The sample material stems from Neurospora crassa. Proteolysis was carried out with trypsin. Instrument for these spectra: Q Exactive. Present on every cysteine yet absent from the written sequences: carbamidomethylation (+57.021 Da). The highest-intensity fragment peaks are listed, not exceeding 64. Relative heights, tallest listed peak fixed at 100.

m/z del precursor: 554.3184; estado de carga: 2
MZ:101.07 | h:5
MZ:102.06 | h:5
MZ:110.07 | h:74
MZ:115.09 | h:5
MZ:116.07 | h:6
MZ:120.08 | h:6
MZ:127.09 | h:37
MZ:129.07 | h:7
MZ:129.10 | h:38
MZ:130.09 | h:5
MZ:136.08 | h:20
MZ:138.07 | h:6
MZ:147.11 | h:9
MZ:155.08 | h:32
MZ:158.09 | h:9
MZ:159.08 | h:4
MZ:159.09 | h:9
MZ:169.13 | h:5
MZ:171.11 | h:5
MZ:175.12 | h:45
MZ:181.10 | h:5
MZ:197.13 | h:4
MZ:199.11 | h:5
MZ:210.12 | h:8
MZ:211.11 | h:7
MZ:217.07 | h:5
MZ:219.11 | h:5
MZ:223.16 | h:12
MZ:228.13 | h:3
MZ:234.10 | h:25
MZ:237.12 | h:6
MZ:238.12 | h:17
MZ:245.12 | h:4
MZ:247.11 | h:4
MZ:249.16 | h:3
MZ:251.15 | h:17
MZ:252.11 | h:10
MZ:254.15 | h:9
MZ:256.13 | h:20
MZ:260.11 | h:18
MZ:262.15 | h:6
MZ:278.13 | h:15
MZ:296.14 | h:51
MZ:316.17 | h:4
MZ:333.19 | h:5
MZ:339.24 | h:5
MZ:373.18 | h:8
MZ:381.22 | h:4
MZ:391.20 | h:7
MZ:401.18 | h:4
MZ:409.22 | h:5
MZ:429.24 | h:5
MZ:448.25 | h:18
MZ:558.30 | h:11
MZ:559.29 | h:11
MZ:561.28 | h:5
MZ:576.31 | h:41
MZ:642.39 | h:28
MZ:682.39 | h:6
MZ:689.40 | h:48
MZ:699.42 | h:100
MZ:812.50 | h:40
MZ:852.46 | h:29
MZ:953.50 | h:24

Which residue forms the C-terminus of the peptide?
Arginine, i.e. R.

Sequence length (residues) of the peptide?
It has 11 residues.

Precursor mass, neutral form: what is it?
Applying (m/z − 1.00728) × 2 yields 1106.622 Da.

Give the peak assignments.
175.12 is y1 +R | 333.19 is y3 +SA | 642.39 is y6 +PVI | 699.42 is y7 +G | 812.50 is y8 +L | 159.08 is b2 +GT | 296.14 is b3 +H | 409.22 is b4 +L | 158.09 is y1-NH3 | 316.17 is y3-NH3 | 429.24 is y4-NH3 | 682.39 is y7-NH3 | 278.13 is b3-H2O | 381.22 is a4 | 254.15 is int GPV | 110.07 is imm. H

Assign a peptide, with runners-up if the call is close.
GTHLGPVISAR
Certainty: confident

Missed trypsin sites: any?
No missed cleavages.

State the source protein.
aldehyde dehydrogenase (NAD(+)) (NCU08669, Q7S8W6), residues 303 to 313.